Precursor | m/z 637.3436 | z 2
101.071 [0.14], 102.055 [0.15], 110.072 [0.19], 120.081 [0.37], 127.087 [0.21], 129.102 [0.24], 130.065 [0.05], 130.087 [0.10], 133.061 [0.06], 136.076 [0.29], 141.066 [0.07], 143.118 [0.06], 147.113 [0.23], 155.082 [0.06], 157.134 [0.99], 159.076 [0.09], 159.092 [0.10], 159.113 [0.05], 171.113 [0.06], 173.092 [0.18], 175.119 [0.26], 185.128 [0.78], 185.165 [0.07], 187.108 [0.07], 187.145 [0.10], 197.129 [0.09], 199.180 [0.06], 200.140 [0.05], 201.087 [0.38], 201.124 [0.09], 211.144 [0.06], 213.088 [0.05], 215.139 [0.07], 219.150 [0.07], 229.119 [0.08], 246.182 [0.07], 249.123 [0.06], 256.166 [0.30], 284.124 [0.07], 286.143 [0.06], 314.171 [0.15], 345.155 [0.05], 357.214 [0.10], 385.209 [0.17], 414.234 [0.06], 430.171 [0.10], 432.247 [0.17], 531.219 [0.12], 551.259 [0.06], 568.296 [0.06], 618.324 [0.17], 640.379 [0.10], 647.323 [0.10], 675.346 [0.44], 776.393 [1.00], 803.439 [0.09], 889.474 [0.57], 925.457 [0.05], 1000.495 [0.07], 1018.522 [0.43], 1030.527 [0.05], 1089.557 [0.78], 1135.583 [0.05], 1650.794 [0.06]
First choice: ALAELTGWE(+57.02)VK (confidence 90%)
Molecular formula: C58H92N14O18
Monoisotopic mass: 1272.6714 Da
Precursor mass error: +1.0 ppm
Matched intensity: 71%
Taxon: Pseudomonas aeruginosa
Fragment ions: 776.393 y6 | 157.134 a2 | 185.128 b2 | 1089.557 y9 | 889.474 y7 | 675.346 y5 | 1018.522 y8 | 201.087 int AE | 256.166 b3 | 129.102 y1-18 | 147.113 y1 | 173.092 int AE-28 | 432.247 y3 | 618.324 y4 | 385.209 b4 | 102.055 E immonium | 314.171 int LAE | 531.219 int TGWE(+57.02) | 159.092 W immonium | 130.087 y1-17 | 430.171 int GWE(+57.02) | 187.145 int LT-28 | 357.214 a4 | 159.076 int TG | 197.129 int LT-18 | 215.139 int LT | 246.182 y2 | 141.066 int TG-18 | 414.234 y3-18 | 345.155 int TGW

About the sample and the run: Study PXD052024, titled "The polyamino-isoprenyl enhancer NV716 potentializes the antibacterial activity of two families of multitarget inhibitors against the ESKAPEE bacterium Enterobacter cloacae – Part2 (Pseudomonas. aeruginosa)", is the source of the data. Organism(s): Pseudomonas aeruginosa BWHPSA046. The sample: strain: PAO1; material: total cell lysate; extract: streptavidin enrichment of desthiobiotin-clicked proteins. Cleavage enzyme: trypsin. Spectra from Q Exactive Plus. Fragment peaks have been charge-reduced to 1+ wherever their charge could be determined.